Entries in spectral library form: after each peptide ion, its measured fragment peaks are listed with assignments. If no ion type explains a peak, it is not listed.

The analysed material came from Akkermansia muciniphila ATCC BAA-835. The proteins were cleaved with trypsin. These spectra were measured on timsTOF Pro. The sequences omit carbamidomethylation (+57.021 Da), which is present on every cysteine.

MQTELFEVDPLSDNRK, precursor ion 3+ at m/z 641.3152
260.106=7.2 "b_2";277.116=3.8 "int FE";344.180=8.5 "int TEL";417.257=6.8 "y_3";
472.183=5.4 "b_4-H2O";490.197=4.9 "b_4";491.250=5.1 "int TELF";522.272=7.1 "y_9++";
532.278=2.5 "y_4";575.285=3.7 "a_5";577.786=2.9 "y_10-H2O++";585.269=4.0 "b_5-H2O";
601.295=2.6 "y_5-H2O";602.279=3.5 "y_5-NH3";603.275=16.9 "b_5";619.313=29.2 "y_5";
732.335=6.0 "b_6-H2O";732.391=6.5 "y_6";750.343=8.3 "b_6";829.449=100.0 "y_7";
879.382=6.9 "b_7";944.474=27.4 "y_8";1043.550=6.2 "y_9";1172.585=9.9 "y_10";
1319.650=21.8 "y_11";1414.724=3.6 "y_12-H2O";1432.738=23.2 "y_12";1561.775=25.2 "y_13";
1644.820=5.7 "y_14-H2O";1662.828=92.5 "y_14";1772.881=12.2 "y_15-H2O";1775.859=7.1 "b_15";
1790.890=21.3 "y_15";1921.930=43.4 "parent"
ID confidence: secure

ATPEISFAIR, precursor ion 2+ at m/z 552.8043
328.152=1.7 "int TPE";340.185=1.6 "int PEI";359.243=6.6 "y_3";427.219=2.5 "int PEIS";
506.308=5.4 "y_4";512.268=1.6 "b_5";517.287=1.9 "y_9++";544.301=2.9 "parent-NH3++";
593.339=30.2 "y_5";706.420=26.0 "y_6";835.465=17.5 "y_7";914.512=6.2 "y_8-H2O";
932.518=100.0 "y_8"
ID confidence: secure